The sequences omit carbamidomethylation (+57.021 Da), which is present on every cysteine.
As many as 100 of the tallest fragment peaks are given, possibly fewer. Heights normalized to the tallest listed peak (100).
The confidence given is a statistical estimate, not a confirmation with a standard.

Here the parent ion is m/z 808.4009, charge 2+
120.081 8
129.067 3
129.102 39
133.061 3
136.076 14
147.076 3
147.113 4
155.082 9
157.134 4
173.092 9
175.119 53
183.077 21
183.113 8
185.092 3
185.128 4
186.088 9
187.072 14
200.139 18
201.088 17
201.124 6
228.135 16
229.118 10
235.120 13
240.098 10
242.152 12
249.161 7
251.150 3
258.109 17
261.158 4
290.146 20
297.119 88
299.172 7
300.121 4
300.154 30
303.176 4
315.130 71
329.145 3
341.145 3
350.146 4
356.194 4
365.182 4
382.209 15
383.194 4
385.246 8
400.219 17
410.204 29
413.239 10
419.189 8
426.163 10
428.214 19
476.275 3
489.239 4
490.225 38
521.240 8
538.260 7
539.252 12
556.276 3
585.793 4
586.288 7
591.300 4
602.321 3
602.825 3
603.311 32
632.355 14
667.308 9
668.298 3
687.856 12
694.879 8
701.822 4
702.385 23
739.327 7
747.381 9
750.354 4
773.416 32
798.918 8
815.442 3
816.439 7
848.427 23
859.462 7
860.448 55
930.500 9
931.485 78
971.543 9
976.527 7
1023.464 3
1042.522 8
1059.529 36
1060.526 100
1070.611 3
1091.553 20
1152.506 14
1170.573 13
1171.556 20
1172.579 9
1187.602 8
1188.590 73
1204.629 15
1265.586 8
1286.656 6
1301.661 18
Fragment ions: 1060.53 y10+, 297.12 b3-H2O+, 931.49 y9+, 1188.59 y11+, 315.13 b3+, 860.45 y8+, 175.12 y1+, 490.23 y4+, 773.42 y7+, 603.31 y5+, 410.20 b4-H2O+, 702.39 y6+, 183.08 b2-H2O+, 1171.56 y11-NH3+, 290.15 y2+, 428.21 b4+, 200.14 int(NL-CO), 1301.66 y12+, 201.09 b2+, 258.11 int(QE), 400.22 a4+, 228.14 int(NL), 1170.57 y11-H2O+, 242.15 int(LQ), 539.25 b5-NH3+, 413.24 int(VIAE), 240.10 int(QE-H2O), 173.09 a2+, 186.09 int(AN), 667.31 b6-H2O+, 1042.52 y10-H2O+, 419.19 y3+, 739.33 b7-NH3+, 586.29 y5-NH3+, 538.26 b5-H2O+, 299.17 int(ANL), 356.19 int(NLQ), 585.79 y11-H2O++, 157.13 int(IA-CO), 185.13 int(IA), 329.15 int(QEA), 556.28 b5+
Candidates, best first: {"EANLQEASAVIAEN[Deamidated]R": "99%"}
Mods: deamidation on N14
Molecular formula: C66H110N20O27
Calculated monoisotopic mass: 1614.7849 Da
Cleavages seen: 13 of 14
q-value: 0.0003
Organism: Myxococcus xanthus
Measured neutral mass: 1614.787 Da

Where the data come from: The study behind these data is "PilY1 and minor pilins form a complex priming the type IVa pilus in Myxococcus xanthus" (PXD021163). Sampled organism(s): Myxococcus xanthus DK 1622. Conditions of this sample: strain: DK1622 derivative. The protease used was trypsin. Acquired on Q Exactive.